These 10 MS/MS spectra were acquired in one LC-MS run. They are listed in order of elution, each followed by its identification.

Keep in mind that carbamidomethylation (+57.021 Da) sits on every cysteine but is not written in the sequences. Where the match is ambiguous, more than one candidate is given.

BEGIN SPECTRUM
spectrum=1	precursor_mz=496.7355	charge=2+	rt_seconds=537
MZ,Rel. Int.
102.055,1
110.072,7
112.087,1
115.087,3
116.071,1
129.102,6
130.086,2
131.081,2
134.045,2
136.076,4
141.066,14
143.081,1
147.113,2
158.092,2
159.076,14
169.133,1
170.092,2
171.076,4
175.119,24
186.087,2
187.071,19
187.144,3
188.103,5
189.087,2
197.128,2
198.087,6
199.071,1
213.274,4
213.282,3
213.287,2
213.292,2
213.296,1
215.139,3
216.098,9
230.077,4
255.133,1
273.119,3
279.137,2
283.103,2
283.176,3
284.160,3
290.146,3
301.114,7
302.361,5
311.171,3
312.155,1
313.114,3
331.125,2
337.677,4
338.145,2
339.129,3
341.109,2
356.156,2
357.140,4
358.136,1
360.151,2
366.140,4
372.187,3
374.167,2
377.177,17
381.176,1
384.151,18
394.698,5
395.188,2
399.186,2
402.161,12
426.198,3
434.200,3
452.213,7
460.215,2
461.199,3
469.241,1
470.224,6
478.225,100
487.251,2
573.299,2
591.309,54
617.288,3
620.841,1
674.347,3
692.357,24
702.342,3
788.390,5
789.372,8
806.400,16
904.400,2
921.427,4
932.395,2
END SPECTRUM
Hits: {"ADNTITSDR": "confident, 99%"}
Formula: C38H65N13O18; Monoisotopic mass: 991.4571 Da; Mass error: -0.6 ppm; Explained intensity: 76%; Precursor neutral mass: 991.456 Da
Fragment matches:
112.09 Imm-R-NH3
158.09 y1-NH3
159.08 a2
171.08 internal-TS-H2O
175.12 y1
187.07 b2
187.14 internal-TI-CO
188.10 internal-NT-CO
189.09 internal-TS
197.13 internal-TI-H2O
198.09 internal-NT-H2O
215.14 internal-TI
216.10 internal-NT
230.08 internal-DN
273.12 a3
283.10 b3-H2O
290.15 y2
301.11 b3
313.11 internal-DNT-H2O
331.13 internal-DNT
337.68 y6-H2O++
360.15 y3-NH3
374.17 a4
377.18 y3
384.15 b4-H2O
394.70 y7-H2O++
395.19 y7-NH3++
402.16 b4
452.21 y8-H2O++
460.22 y4-H2O
461.20 y4-NH3
478.23 y4
573.30 y5-H2O
591.31 y5
674.35 y6-H2O
692.36 y6
788.39 y7-H2O
789.37 y7-NH3
806.40 y7
904.40 y8-NH3
921.43 y8

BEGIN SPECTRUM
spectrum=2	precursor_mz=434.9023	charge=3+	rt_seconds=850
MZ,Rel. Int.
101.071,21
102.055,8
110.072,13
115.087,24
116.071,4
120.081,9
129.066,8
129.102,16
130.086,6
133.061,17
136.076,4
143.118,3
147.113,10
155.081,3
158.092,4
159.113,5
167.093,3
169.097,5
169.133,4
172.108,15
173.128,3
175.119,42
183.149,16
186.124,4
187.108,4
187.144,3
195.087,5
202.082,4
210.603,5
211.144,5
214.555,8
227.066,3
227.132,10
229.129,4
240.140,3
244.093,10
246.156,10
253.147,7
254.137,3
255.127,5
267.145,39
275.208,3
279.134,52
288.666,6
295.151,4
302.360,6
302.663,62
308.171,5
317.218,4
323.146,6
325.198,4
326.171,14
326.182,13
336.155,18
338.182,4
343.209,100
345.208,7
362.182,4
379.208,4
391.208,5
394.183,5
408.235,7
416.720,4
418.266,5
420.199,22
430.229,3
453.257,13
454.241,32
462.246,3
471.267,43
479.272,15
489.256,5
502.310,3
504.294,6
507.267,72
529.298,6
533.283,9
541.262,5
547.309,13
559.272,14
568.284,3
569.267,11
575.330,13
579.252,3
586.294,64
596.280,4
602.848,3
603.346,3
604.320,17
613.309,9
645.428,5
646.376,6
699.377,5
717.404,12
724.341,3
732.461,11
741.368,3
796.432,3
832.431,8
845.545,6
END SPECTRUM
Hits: {"GAGHLAPIDQPAR": "confident, 99%"}
Formula: C56H91N19O17; Monoisotopic mass: 1301.6840 Da; Mass error: +0.8 ppm; Explained intensity: 58%; Precursor neutral mass: 1301.685 Da
Fragment matches:
101.07 a2
110.07 Imm-H
129.07 b2
158.09 a3
167.09 internal-GH-CO
169.10 internal-AP
172.11 y3++
175.12 y1
183.15 internal-PI-CO
195.09 internal-GH
211.14 internal-PI
229.13 y2-NH3
244.09 internal-DQ
246.16 y2
254.14 b6++
295.15 a4
302.66 b7++
308.17 internal-GHL
323.15 b4
325.20 y3-H2O
326.17 internal-PID
326.18 y3-NH3
343.21 y3
379.21 internal-AGHL
416.72 b9++
453.26 y4-H2O
454.24 y4-NH3
471.27 y4
479.27 a6
489.26 b6-H2O
507.27 b6
568.28 y5-H2O
569.27 y5-NH3
586.29 y5
604.32 b7
699.38 y6
717.40 b8
796.43 y7
832.43 b9

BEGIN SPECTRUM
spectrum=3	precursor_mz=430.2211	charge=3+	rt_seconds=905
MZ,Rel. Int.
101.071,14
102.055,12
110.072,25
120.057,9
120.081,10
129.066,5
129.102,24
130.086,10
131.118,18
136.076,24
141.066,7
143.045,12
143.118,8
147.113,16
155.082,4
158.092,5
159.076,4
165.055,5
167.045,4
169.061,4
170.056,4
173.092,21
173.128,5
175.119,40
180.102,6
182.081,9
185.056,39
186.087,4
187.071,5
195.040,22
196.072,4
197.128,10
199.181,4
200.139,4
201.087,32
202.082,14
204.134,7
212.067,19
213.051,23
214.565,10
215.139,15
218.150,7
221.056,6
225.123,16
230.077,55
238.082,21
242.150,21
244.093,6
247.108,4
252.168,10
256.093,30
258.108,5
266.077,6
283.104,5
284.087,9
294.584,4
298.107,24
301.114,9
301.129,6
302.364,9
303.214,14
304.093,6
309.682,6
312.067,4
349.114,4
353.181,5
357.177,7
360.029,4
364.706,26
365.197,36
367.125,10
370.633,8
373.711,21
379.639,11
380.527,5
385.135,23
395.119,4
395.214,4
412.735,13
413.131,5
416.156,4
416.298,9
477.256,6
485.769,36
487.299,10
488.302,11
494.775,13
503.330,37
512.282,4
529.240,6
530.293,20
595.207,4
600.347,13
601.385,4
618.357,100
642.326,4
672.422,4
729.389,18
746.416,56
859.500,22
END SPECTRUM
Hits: {"DNAELQDSLKR": "confident, 99%"}
Formula: C52H89N17O21; Monoisotopic mass: 1287.6419 Da; Mass error: -0.3 ppm; Explained intensity: 54%; Precursor neutral mass: 1287.641 Da
Fragment matches:
101.07 Imm-Q
102.06 Imm-E
158.09 y1-NH3
173.09 internal-AE-CO
175.12 y1
186.09 internal-NA
200.14 y3-NH3++
201.09 internal-AE
202.08 a2
212.07 b2-H2O
213.05 b2-NH3
230.08 b2
242.15 internal-LQ
244.09 internal-QD
252.17 y4++
283.10 b3-H2O
284.09 b3-NH3
301.11 b3
303.21 y2
309.68 y5++
357.18 internal-LQD
364.71 y6-H2O++
365.20 y6-NH3++
373.71 y6++
413.13 b4-NH3
416.30 y3
485.77 y8-H2O++
494.78 y8++
503.33 y4
530.29 y9++
600.35 y5-H2O
618.36 y5
729.39 y6-NH3
746.42 y6
859.50 y7

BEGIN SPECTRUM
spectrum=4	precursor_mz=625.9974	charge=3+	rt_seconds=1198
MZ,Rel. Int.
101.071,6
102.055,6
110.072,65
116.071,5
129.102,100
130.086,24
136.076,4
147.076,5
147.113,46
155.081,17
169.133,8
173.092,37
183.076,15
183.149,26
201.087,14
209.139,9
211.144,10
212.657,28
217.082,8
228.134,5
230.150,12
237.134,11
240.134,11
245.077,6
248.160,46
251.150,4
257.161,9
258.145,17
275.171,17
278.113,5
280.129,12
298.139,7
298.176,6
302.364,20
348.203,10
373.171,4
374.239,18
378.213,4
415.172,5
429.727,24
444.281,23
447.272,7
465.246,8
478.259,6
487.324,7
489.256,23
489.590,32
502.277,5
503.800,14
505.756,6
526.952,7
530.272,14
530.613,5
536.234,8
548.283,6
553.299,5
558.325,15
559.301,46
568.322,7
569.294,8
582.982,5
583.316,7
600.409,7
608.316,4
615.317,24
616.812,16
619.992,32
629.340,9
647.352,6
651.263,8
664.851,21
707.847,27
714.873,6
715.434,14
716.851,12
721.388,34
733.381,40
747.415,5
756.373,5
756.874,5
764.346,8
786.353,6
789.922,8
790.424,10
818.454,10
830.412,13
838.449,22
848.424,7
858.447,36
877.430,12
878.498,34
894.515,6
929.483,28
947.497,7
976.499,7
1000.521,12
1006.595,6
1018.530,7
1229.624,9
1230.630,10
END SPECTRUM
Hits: {"EAPLHVSNVAHYNPVTK": "confident, 99%"}
Formula: C84H130N24O25; Monoisotopic mass: 1874.9639 Da; Mass error: +3.4 ppm; Explained intensity: 70%; Precursor neutral mass: 1874.970 Da
Fragment matches:
102.06 a1
110.07 Imm-H
116.07 y2-NH3++
129.10 y1-H2O
130.09 y1-NH3
136.08 Imm-Y
147.11 y1
173.09 a2
183.08 b2-H2O
183.15 internal-PL-CO
201.09 b2
209.14 internal-HV-CO
211.14 internal-PL
230.15 y2-H2O
237.13 internal-HV
248.16 y2
251.15 internal-LH
278.11 internal-YN
280.13 b3-H2O
298.14 b3
298.18 internal-PVT
348.20 internal-PLH
415.17 internal-HYN
429.73 y7++
444.28 y4
447.27 internal-PLHV
465.25 y8++
526.95 y14+++
530.27 b5-H2O
548.28 b5
558.33 y5
559.30 y15+++
569.29 b11-H2O++
582.98 y16+++
583.32 y16+++ M+1
615.32 y11++
619.99 precursor-H2O+++
629.34 b6-H2O
647.35 b6
664.85 y12++
707.85 b13-H2O++
716.85 b13++
721.39 y6
733.38 y13++
756.37 b14-H2O++
756.87 b14-H2O++ M+1
789.92 y14++
790.42 y14++ M+1
830.41 b8-H2O
838.45 y15++
848.42 b8
858.45 y7
929.48 y8
947.50 b9
1000.52 b10-H2O
1018.53 b10
1229.62 y11
1230.63 y11 M+1

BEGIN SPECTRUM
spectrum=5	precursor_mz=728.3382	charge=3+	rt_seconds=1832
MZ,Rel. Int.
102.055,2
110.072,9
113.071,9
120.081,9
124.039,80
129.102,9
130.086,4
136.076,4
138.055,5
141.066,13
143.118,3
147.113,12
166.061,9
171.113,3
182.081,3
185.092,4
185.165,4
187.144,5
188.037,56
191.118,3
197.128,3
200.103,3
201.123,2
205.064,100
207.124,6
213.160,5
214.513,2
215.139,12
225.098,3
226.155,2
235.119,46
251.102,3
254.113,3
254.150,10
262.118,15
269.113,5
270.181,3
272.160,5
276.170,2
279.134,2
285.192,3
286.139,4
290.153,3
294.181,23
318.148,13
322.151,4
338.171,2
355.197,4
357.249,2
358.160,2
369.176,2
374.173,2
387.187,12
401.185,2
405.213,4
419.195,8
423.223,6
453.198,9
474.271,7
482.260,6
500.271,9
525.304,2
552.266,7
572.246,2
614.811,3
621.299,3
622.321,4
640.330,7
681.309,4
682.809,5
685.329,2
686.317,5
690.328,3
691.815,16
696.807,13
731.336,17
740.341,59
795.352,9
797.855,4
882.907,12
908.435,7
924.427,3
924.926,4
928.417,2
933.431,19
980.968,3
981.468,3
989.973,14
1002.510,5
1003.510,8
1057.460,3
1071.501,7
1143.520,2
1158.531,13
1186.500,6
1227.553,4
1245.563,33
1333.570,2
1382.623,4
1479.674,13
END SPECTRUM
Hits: {"GM[+15.9949]LTGLDPHSSYLNEEEFK": "confident, 99%"}
Formula: C95H143N23O34S; Monoisotopic mass: 2181.9889 Da; Mass error: +1.8 ppm; Explained intensity: 66%; Precursor neutral mass: 2181.993 Da
Fragment matches:
102.06 Imm-E
110.07 Imm-H
120.08 Imm-F
129.10 y1-H2O
130.09 y1-NH3
136.08 Imm-Y
141.07 b2-CH4SO
143.12 internal-GL-CO
147.11 y1
171.11 internal-GL
187.14 internal-LT-CO
197.13 internal-LT-H2O
205.06 b2
207.12 internal-PH-CO
215.14 internal-LT
225.10 internal-HS
235.12 internal-PH
251.10 internal-SY
254.15 b3-CH4SO
272.16 internal-LTG
276.17 y2-H2O
286.14 internal-GLD
290.15 a3
294.18 y2
318.15 b3
322.15 internal-PHS
355.20 b4-CH4SO
387.19 internal-TGLD
401.19 b4-H2O
405.21 y3-H2O
419.20 b4
423.22 y3
525.30 b6-CH4SO
552.27 y4
572.25 internal-PHSSY
640.33 b7-CH4SO
681.31 y5
682.81 y11-H2O++
685.33 internal-PHSSYL
686.32 b7-H2O
691.82 y11++
731.34 y12-H2O++
740.34 y12++
795.35 y6
797.86 y13++
882.91 y15++
908.44 y7
924.43 y16-H2O++
924.93 y16-NH3++
933.43 y16++
980.97 y17-H2O++
981.47 y17-NH3++
989.97 y17++
1071.50 y8
1158.53 y9
1227.55 y10-H2O
1245.56 y10
1382.62 y11
1479.67 y12

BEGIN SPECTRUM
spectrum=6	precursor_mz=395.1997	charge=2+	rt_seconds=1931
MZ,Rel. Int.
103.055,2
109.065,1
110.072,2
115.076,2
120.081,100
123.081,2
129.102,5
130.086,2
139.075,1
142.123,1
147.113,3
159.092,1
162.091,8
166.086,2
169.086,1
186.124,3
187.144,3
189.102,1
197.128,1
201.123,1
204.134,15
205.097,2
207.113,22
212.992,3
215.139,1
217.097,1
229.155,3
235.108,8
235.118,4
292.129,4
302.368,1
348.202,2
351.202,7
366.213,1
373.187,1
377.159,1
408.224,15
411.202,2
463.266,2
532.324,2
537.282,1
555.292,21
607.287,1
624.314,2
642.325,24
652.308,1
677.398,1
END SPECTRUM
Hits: {"FSFGFGK": "confident, 99%"}
Formula: C40H52N8O9; Monoisotopic mass: 788.3857 Da; Mass error: -1.1 ppm; Explained intensity: 80%; Precursor neutral mass: 788.385 Da
Fragment matches:
120.08 Imm-F
129.10 y1-H2O
130.09 y1-NH3
147.11 y1
186.12 y2-H2O
204.13 y2
205.10 internal-FG
207.11 a2
217.10 b2-H2O
235.11 b2
292.13 internal-SFG
351.20 y3
408.22 y4
555.29 y5
624.31 y6-H2O
642.33 y6

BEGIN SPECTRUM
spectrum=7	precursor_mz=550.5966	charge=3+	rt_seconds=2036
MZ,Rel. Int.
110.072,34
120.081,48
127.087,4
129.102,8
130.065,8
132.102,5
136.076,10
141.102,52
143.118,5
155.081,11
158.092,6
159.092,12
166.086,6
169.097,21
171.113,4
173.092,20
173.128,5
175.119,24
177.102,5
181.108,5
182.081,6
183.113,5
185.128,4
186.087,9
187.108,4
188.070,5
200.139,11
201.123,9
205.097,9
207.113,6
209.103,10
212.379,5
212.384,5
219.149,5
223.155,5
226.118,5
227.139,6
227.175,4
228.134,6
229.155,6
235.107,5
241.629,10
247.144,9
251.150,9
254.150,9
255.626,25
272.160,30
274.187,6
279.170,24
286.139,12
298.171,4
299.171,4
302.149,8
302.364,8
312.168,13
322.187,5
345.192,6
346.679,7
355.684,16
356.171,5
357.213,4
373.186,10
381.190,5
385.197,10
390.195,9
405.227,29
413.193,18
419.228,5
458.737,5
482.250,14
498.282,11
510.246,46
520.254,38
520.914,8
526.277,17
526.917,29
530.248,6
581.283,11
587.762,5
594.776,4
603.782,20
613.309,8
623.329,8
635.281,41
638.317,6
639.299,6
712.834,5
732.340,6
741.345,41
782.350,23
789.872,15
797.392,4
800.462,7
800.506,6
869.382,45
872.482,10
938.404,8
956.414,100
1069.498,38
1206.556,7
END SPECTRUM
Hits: {"APGFAHLSSFDDMVR": "confident, 99%"}
Formula: C73H108N20O22S; Monoisotopic mass: 1648.7668 Da; Mass error: +0.7 ppm; Explained intensity: 65%; Precursor neutral mass: 1648.768 Da
Fragment matches:
110.07 Imm-H
120.08 Imm-F
127.09 internal-PG-CO
141.10 a2
155.08 internal-PG
158.09 y1-NH3
169.10 b2
173.13 internal-LS-CO
175.12 y1
177.10 internal-GF-CO
181.11 internal-AH-CO
183.11 internal-LS-H2O
201.12 internal-LS
205.10 internal-GF
207.11 internal-SF-CO
209.10 internal-AH
223.16 internal-HL-CO
226.12 b3
235.11 internal-SF
251.15 internal-HL
274.19 y2
302.15 internal-PGF
322.19 internal-AHL
345.19 a4
356.17 internal-FAH
373.19 b4
405.23 y3
413.19 internal-GFAH
510.25 internal-PGFAH
520.25 y4
526.92 y14+++
581.28 b6
594.78 y10-H2O++
603.78 y10++
623.33 internal-PGFAHL
635.28 y5
639.30 y11++
712.83 y12++
732.34 y13-H2O++
741.35 y13++
782.35 y6
789.87 y14++
869.38 y7
938.40 y8-H2O
956.41 y8
1069.50 y9
1206.56 y10

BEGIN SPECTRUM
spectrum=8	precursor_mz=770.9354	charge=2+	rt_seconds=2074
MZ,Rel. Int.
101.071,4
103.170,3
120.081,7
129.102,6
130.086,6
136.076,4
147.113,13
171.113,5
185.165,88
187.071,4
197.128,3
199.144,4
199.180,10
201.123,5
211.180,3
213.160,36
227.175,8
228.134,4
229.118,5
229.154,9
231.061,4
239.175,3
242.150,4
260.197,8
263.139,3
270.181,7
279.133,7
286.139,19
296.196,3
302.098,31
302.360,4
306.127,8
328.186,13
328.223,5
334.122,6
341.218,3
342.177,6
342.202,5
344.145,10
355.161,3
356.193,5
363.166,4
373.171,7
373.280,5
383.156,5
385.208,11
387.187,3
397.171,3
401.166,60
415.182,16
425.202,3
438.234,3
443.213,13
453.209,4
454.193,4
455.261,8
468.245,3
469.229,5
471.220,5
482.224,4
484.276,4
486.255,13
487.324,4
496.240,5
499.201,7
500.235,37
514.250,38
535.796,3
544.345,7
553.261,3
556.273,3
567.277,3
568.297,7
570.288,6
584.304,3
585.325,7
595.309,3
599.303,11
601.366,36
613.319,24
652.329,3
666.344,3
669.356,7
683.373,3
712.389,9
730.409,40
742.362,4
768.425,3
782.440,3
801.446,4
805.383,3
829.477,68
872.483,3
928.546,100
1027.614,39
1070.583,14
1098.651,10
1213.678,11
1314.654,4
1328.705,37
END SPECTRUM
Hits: {"VIDDAVVVEGGNLIK": "confident, 99%"}
Formula: C68H117N17O23; Monoisotopic mass: 1539.8508 Da; Mass error: +3.5 ppm; Explained intensity: 75%; Precursor neutral mass: 1539.856 Da
Fragment matches:
129.10 y1-H2O
130.09 y1-NH3
147.11 y1
171.11 internal-AV
185.17 a2
187.07 internal-DA
199.14 internal-VV
199.18 internal-LI-CO
201.12 internal-ID-CO
213.16 b2
227.18 internal-LI
228.13 internal-NL
229.12 internal-ID
231.06 internal-DD
260.20 y2
270.18 internal-AVV
286.14 internal-DAV
302.10 internal-DDA
328.19 b3
341.22 internal-NLI
342.18 internal-GGNL
344.15 internal-IDD
373.28 y3
385.21 internal-DAVV
401.17 internal-DDAV
415.18 internal-IDDA
425.20 b4-H2O
443.21 b4
486.26 a5
487.32 y4
496.24 b5-H2O
514.25 b5
544.35 y5
585.33 a6
595.31 b6-H2O
601.37 y6
613.32 b6
712.39 b7
730.41 y7
829.48 y8
928.55 y9
1027.61 y10
1098.65 y11
1213.68 y12
1328.71 y13

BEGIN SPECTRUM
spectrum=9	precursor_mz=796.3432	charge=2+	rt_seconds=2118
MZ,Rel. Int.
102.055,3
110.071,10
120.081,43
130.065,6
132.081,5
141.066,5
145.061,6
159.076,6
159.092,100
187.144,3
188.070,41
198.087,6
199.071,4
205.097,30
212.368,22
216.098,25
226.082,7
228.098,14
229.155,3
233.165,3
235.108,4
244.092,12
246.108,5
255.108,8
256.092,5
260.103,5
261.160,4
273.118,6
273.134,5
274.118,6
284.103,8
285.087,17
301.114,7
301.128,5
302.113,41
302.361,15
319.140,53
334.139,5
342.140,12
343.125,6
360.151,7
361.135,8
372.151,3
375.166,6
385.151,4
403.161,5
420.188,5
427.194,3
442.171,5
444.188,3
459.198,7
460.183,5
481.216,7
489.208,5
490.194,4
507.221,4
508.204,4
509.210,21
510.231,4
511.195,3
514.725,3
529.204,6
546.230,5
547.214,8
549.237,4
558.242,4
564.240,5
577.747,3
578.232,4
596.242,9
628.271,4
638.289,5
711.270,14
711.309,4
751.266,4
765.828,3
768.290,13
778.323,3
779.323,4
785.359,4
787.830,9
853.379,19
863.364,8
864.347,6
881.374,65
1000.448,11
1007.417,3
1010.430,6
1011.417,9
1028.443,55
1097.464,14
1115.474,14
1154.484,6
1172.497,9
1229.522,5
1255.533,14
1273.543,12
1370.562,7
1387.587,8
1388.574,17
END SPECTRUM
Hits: {"NEGAHSDGLFSGTNW": "confident, 99%"}
Formula: C68H94N20O25; Monoisotopic mass: 1590.6699 Da; Mass error: +1.2 ppm; Explained intensity: 74%; Precursor neutral mass: 1590.672 Da
Fragment matches:
102.06 Imm-E
110.07 Imm-H
120.08 Imm-F
141.07 internal-GT-H2O
145.06 internal-SG
159.08 internal-GT
159.09 Imm-W
205.10 y1
216.10 a2
226.08 b2-H2O
228.10 internal-SGT-H2O
233.17 internal-LF-CO
235.11 internal-FS
244.09 b2
246.11 internal-SGT
261.16 internal-LF
273.12 a3
301.11 b3
301.13 y2-H2O
302.11 y2-NH3
319.14 y2
360.15 internal-SGTN
372.15 b4
403.16 y3-NH3
420.19 y3
459.20 y4-H2O
460.18 y4-NH3
481.22 a5
509.21 b5
514.73 b10++
546.23 y5-H2O
547.21 y5-NH3
549.24 b11-H2O++
558.24 b11++
564.24 y5
577.75 b12-H2O++
578.23 b6-H2O
596.24 b6
628.27 b13-H2O++
711.27 b7
711.31 y6
751.27 b8-NH3
768.29 b8
787.83 precursor-NH3++
853.38 a9
863.36 b9-H2O
864.35 b9-NH3
881.37 b9
1000.45 a10
1010.43 b10-H2O
1011.42 b10-NH3
1028.44 b10
1097.46 b11-H2O
1115.47 b11
1154.48 b12-H2O
1172.50 b12
1255.53 b13-H2O
1273.54 b13
1370.56 b14-NH3
1387.59 b14

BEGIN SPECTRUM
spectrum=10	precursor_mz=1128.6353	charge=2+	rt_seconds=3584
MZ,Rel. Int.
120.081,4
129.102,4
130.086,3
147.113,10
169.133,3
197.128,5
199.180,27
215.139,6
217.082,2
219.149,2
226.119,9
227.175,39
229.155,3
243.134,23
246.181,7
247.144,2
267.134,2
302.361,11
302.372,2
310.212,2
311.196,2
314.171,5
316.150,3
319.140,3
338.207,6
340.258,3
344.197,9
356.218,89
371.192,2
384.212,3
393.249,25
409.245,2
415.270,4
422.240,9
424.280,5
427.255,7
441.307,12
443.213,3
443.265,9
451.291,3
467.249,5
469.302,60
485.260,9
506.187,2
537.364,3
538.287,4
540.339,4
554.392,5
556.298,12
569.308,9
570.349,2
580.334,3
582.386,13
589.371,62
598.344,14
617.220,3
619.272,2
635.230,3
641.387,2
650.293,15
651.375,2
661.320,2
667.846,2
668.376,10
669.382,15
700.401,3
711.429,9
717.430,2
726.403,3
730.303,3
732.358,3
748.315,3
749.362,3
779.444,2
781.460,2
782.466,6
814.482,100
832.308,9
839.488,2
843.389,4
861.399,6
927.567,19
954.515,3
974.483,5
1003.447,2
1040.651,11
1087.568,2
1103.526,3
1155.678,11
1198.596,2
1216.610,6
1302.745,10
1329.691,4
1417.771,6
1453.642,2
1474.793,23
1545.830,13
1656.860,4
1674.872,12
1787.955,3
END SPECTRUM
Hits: {"IIELIEAGDFDLLPQPVFVK": "confident, 99%"}
Formula: C108H170N22O30; Monoisotopic mass: 2255.2453 Da; Mass error: +4.8 ppm; Explained intensity: 79%; Precursor neutral mass: 2255.256 Da
Fragment matches:
120.08 Imm-F
129.10 y1-H2O
130.09 y1-NH3
147.11 y1
169.13 internal-PV-CO
197.13 internal-PV
199.18 a2
215.14 internal-IE-CO
219.15 internal-VF-CO
226.12 internal-PQ
227.18 b2
229.16 y2-NH3
243.13 internal-IE
246.18 y2
247.14 internal-VF
314.17 internal-IEA
338.21 b3-H2O
344.20 internal-PVF
356.22 b3
371.19 internal-IEAG
393.25 y3
422.24 internal-PQPV
427.26 internal-LIEA
441.31 a4
443.27 internal-PVFV
451.29 b4-H2O
469.30 b4
485.26 internal-ELIE
554.39 a5
569.31 internal-PQPVF
582.39 b5
589.37 y5
668.38 internal-PQPVFV
700.40 y6-NH3
711.43 b6
717.43 y6
782.47 b7
814.48 y7
839.49 b8
927.57 y8
954.52 b9
1040.65 y9
1155.68 y10
1198.60 b11-H2O
1216.61 b11
1302.75 y11
1329.69 b12
1417.77 y12
1474.79 y13
1545.83 y14
1656.86 y15-H2O
1674.87 y15
1787.96 y16

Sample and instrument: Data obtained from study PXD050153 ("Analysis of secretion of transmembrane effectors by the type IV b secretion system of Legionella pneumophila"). Sample: Legionella pneumophila. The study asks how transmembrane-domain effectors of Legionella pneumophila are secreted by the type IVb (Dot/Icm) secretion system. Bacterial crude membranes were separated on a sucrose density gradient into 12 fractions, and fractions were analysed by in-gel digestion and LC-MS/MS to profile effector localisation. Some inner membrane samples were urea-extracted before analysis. Digestion of the proteins employed trypsin. Instrument and fragmentation method: Q Exactive, HCD.